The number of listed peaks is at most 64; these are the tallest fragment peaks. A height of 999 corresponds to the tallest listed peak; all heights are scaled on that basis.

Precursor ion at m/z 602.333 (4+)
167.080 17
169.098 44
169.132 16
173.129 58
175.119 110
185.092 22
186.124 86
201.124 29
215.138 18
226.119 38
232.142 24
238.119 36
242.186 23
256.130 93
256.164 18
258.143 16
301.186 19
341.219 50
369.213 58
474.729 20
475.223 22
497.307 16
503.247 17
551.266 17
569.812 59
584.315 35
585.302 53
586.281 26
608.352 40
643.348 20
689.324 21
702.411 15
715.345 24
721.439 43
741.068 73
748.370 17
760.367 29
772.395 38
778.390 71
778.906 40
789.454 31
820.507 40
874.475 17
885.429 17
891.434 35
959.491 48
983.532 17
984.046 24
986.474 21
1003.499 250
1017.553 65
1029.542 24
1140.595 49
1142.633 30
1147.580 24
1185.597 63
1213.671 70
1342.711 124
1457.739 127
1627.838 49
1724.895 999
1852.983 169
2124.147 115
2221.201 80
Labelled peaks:
175.119	y1
772.395	y7
1029.542	y9
1142.633	y10
1213.671	y11
1342.711	y12
1457.739	y13
778.906	y14²⁺
1627.838	y15
1724.895	y16
1852.983	y17
983.532	y18²⁺
2124.147	y20
2221.201	y21
741.068	y21³⁺
186.124	b2
169.098	b2-NH3
167.080	int. PS-H2O
185.092	int. PS
215.138	int. LT
238.119	int. PSA-H2O
242.186	int. LK
256.130	int. PSA
369.213	int. PSAL
497.307	int. PSALK
Peptide call: GKPSALKPAVDEALTRPGTENVR - firm, 99%
Mods: none; Formula: C103H176N32O34; Intensity explained: 63%; Bonds covered: 14 of 22; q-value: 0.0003; Protein match: Acetyl-coenzyme A synthetase (acsA2, A0ABY3Z215); Position in protein: 211-233; Protein's organism: Streptomyces rimosus; Neutral mass: 2405.303 Da; Order not fixed by the main ion series: G1-K2, S4-A5, T15-R16, P17-V22

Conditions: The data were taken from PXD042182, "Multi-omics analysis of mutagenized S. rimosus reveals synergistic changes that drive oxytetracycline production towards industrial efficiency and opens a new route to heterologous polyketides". Organism: Streptomyces rimosus subsp. rimosus. Conditions of this sample: material: cells. Proteins were proteolysed with trypsin. Instrument = Q Exactive HF. Where isotope peaks gave a fragment's charge, it was converted to its singly charged m/z.